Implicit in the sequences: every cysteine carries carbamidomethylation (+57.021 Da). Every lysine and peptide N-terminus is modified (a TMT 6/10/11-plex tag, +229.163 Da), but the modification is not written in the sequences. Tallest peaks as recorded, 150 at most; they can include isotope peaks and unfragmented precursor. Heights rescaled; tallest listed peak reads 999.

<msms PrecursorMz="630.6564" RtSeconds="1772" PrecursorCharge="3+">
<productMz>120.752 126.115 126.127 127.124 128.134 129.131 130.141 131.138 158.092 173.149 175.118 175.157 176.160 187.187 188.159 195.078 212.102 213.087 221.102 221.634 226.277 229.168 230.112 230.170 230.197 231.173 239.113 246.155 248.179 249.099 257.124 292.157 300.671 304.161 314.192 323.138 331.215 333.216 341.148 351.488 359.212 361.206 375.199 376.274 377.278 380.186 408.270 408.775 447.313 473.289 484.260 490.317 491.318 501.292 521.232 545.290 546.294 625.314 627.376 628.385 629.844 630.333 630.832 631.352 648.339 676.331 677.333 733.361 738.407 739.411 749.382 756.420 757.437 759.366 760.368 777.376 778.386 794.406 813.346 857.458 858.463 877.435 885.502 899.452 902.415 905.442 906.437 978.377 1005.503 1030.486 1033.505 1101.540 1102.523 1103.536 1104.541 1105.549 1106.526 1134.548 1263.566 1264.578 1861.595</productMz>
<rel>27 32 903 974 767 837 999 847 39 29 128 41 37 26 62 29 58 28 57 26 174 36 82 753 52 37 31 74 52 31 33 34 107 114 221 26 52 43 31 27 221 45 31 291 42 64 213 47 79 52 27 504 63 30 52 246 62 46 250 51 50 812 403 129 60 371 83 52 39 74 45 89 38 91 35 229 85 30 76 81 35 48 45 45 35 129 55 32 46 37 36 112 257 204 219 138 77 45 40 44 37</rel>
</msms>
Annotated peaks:
mz,ion
126.115,tag reporter
126.127,tag reporter
127.124,tag reporter
128.134,tag reporter
129.131,tag reporter
130.141,tag reporter
131.138,tag reporter
212.102,internal TQ-18
230.112,internal TQ
230.170,whole tag
231.173,whole tag+i
257.124,internal QQ
314.192,y3^2
331.215,a1
359.212,b1
376.274,y1
377.278,y1+i
473.289,y2-17
484.260,y6-18^2
490.317,y2
491.318,y2+i
545.290,b2
546.294,b2+i
627.376,y3
648.339,a3
676.331,b3
677.333,b3+i
738.407,y4-18
749.382,a4
756.420,y4
759.366,b4-18
760.368,b4-18+i
777.376,b4
857.458,y5
858.463,y5+i
905.442,b5
906.437,b5+i
1005.503,a6
1033.505,b6
1134.548,b7
Ranked matches: {"EWMTQQTEHNK": 0.99}
PTMs: only the fixed ones; Calculated mass: 1888.9507 Da; Precursor error: -1.8 ppm; Matched intensity: 66%; Protein's organism: Homo sapiens; Stretches of unproven order: none

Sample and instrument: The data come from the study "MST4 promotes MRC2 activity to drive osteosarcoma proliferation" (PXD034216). The sample was obtained from Homo sapiens. Recorded for this sample: strain: SaOS-2; material: osteosarcoma cells; tmt mix: MST4 overexpression and empty vector control, three replicates each. The protein sample was treated with trypsin for digestion. Run on Orbitrap Fusion, fragmented with HCD.